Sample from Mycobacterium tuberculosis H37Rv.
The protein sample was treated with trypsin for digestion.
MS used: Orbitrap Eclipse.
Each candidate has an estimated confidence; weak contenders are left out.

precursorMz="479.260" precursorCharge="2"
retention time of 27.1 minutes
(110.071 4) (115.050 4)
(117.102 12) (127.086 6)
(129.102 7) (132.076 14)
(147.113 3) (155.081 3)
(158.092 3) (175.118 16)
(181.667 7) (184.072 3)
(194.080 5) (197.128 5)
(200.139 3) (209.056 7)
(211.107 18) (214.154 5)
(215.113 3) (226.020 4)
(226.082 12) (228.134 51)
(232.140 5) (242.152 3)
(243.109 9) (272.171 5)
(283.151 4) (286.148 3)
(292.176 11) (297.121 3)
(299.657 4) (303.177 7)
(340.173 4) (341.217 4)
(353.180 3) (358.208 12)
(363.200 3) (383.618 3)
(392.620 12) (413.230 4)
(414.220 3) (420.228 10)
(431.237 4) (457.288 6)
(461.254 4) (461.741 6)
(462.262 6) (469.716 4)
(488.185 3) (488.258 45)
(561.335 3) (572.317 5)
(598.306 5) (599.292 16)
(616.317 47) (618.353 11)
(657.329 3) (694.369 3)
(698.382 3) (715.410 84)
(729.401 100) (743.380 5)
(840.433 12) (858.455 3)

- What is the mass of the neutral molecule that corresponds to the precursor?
  The expression (m/z − 1.00728) × 2 evaluates to 956.505 Da.

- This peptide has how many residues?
  It has 9 residues.

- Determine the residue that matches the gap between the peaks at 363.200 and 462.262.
  Taking the difference yields 99.062, in agreement with valine (V), residue mass 99.068.

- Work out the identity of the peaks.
  y1-NH3 158.092
y1 175.118
a2 215.113
b2-NH3 226.082
b2 243.109
y7++ 358.208
y3 363.200
y8-H2O++ 413.230
y4 462.262
y5 561.335
y6 618.353
y7-NH3 698.382
y7 715.410

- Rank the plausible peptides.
  NQPGVVSTR
Match confidence: firm
Probably co-isolated: VQIQGQAGR [z=2] - b2 228.134, y2 232.140, y3 303.177, b3 341.217, y4 431.237, y5 488.258, y6 616.317, y7 729.401